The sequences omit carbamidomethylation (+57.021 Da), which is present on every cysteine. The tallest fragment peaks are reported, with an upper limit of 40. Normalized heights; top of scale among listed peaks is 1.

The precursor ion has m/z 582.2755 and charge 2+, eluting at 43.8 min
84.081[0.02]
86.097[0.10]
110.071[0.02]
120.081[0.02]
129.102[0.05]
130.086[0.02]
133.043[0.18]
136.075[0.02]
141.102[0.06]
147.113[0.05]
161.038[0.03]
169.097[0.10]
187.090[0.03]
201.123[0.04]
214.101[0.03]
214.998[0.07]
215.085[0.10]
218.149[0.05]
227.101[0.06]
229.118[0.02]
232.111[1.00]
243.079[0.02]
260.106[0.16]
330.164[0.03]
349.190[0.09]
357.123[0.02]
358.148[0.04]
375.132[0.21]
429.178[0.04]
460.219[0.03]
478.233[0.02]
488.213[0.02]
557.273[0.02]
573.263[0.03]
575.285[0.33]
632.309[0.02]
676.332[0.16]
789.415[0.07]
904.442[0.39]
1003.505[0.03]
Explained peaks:
mz,ion
147.113,y1 +K
218.149,y2 +A
349.190,y3 +M
478.233,y4 +E
575.285,y5 +P
676.332,y6 +T
789.415,y7 +I
904.442,y8 +D
1003.505,y9 +V
260.106,b2 +CV
375.132,b3 +D
488.213,b4 +I
129.102,y1-H2O
130.086,y1-NH3
201.123,y2-NH3
460.219,y4-H2O
557.273,y5-H2O
357.123,b3-H2O
133.043,a1
232.111,a2
573.263,precursor-H2O^2
227.101,PE internal
229.118,DI internal
330.164,DIT internal
429.178,PEMA internal
84.081,K-NH3 immonium
86.097,L/I immonium
Hits:
1. CVDITPEMAK: confident
Calculated mass: 1162.5362 Da
Matched intensity: 86%
Cleavages seen: 9 of 9
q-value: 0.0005
From protein: Exodeoxyribonuclease 1 (EXO1, P39875)
Position in protein: 122-131
Measured neutral mass: 1162.536 Da

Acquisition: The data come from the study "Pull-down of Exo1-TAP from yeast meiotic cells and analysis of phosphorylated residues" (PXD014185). This sample is of Saccharomyces cerevisiae origin. Experimental condition: strain: VBD2070; material: meiotic cells; genotype: ndt80 deletion, Exo1-TAP, inducible CDC5; treatment: CDC5 induction; time: 8 h 15 min in meiosis (1 h 15 min after CDC5 induction); medium: sporulation medium; extract: Exo1-TAP pull-down, excised gel band. enzyme=trypsin. Instrument = Q Exactive HF-X; fragmentation = HCD.